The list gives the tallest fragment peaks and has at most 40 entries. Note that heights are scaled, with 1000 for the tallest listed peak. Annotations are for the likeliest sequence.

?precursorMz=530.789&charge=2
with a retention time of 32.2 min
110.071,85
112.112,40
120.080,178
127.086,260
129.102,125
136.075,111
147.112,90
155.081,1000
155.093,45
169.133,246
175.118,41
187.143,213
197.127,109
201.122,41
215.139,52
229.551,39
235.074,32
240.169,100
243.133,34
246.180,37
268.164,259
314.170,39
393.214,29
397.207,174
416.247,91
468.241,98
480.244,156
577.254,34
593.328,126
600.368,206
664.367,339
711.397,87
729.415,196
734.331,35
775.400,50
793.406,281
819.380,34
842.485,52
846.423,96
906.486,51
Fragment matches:
147.112  y1
246.180  y2
393.214  y3
480.244  y4
593.328  y5
664.367  y6
793.406  y7
906.486  y8
155.081  b2
268.164  b3
397.207  b4
468.241  b5
129.102  y1-H2O
416.247  y4-CH4SO
600.368  y6-CH4SO
775.400  y7-H2O
127.086  a2
240.169  a3
201.122  int LS
215.139  int LE-CO
235.074  int SM[Oxidation]
243.133  int LE
314.170  int LEA
Rank 1: [Delta:H(2)C(2)]-AGLEALSM[Oxidation]VK
Match probability: 90%
Other possibilities: none
Theoretical neutral mass: 1059.5634 Da
Share of listed intensity explained: 69%
Bonds covered: 8 of 9
Observed mass: 1059.563 Da
Residues the ladder does not order: A1-G2

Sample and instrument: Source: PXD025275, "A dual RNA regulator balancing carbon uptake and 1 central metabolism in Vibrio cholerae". Taxonomy: Vibrio cholerae O1 biovar El Tor str. N16961. Sample conditions: material: cell lysate immunoprecipitate; genotype: wild type with empty vector control; treatment: anti-FLAG pull-down; medium: LB; time: mid-log phase. The protease here was trypsin. Recorded with HCD fragmentation (instrument: Q Exactive Plus).